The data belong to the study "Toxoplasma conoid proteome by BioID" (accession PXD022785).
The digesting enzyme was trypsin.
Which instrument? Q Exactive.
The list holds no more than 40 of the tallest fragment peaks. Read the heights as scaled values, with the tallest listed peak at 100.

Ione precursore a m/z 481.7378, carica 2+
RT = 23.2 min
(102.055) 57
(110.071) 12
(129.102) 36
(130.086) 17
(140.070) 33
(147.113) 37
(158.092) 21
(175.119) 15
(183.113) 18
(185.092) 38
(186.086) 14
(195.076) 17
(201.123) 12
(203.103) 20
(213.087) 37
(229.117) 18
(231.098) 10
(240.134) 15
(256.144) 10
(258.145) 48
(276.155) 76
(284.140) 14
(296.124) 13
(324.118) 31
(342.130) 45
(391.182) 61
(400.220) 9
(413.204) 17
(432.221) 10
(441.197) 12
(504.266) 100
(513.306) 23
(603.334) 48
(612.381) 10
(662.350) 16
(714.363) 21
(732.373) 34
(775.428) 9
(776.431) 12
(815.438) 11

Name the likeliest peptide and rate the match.
ETEVLDEK
Assignment confidence: 99%

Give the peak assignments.
y_4 (504.27), y_2 (276.16), y_3 (391.18), a_1 (102.06), y_5 (603.33), y_2-H2O (258.15), b_3-H2O (342.13), y_1 (147.11), b_2-H2O (213.09), y_1-H2O (129.10), y_6 (732.37), y_6-H2O (714.36), a_2 (203.10), int(EV) (229.12), y_1-NH3 (130.09), b_4-H2O (441.20), int(EV-CO) (201.12), b_2 (231.10)

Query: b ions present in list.
b2.

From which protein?
Exportin, putative (BN1205_002330, B9QCZ2), residues 668 to 675.

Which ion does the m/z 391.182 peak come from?
The ion y_3 accounts for m/z 391.182: the last 3 residues (DEK), charge 1+.